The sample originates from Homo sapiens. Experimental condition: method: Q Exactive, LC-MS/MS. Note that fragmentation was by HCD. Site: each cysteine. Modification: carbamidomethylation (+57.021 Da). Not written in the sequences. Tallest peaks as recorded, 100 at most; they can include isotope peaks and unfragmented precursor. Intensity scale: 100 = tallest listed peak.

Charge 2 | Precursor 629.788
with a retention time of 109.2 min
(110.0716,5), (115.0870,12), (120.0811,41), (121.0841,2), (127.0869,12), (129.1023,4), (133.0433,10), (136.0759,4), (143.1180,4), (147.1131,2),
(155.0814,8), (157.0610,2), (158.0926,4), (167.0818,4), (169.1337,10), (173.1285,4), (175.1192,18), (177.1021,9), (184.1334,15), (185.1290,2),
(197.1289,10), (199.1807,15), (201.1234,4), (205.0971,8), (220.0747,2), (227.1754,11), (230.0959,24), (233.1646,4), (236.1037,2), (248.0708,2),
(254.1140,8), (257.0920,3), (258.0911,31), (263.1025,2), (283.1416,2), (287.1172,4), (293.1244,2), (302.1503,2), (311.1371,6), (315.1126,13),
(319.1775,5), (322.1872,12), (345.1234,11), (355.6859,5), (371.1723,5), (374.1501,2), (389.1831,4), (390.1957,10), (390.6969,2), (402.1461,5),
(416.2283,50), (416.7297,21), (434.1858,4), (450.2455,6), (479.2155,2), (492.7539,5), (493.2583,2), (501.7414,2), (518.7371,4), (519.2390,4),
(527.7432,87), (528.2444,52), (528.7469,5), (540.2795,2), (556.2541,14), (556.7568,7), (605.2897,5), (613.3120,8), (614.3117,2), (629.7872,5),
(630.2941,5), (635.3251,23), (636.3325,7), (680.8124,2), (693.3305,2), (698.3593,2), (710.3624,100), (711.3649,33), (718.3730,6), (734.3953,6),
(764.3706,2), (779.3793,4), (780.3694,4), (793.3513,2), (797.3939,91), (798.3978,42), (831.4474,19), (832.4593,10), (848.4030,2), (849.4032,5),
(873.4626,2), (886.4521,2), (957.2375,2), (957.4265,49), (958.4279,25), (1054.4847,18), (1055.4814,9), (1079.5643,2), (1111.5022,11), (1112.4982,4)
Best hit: FGPCSPYQFR
Probability correct: 99%
Calculated monoisotopic mass: 1257.5601 Da; Intensity explained: 72%; Measured neutral mass: 1257.561 Da
Assignments: 175.1192 = y1, 322.1872 = y2, 450.2455 = y3, 613.3120 = y4, 710.3624 = y5, 355.6859 = y5(2+), 797.3939 = y6, 957.4265 = y7, 479.2155 = y7(2+), 1054.4847 = y8, 527.7432 = y8(2+), 1111.5022 = y9, 556.2541 = y9(2+), 205.0971 = b2, 302.1503 = b3, 158.0926 = y1-NH3, 693.3305 = y5-NH3, 779.3793 = y6-H2O, 780.3694 = y6-NH3, 390.1957 = y6-H2O(2+), 518.7371 = y8-H2O(2+), 177.1021 = a2, 629.7872 = p(2+), 127.0869 = int(GP-CO), 155.0814 = int(GP), 220.0747 = int(CS-CO), 230.0959 = int(PC-CO), 248.0708 = int(CS), 258.0911 = int(PC), 315.1126 = int(GPC), 345.1234 = int(PCS), 389.1831 = int(PYQ), 402.1461 = int(GPCS), 120.0811 = imm F, 133.0433 = imm C(cam), 136.0759 = imm Y, 121.0841 = imm F M+1, 390.6969 = y6-H2O(2+) M+1, 519.2390 = y8-H2O(2+) M+1, 528.2444 = y8(2+) M+1, 528.7469 = y8(2+) M+2, 556.7568 = y9(2+) M+1, 614.3117 = y4 M+1, 630.2941 = p(2+) M+1, 711.3649 = y5 M+1, 798.3978 = y6 M+1, 958.4279 = y7 M+1, 1055.4814 = y8 M+1, 1112.4982 = y9 M+1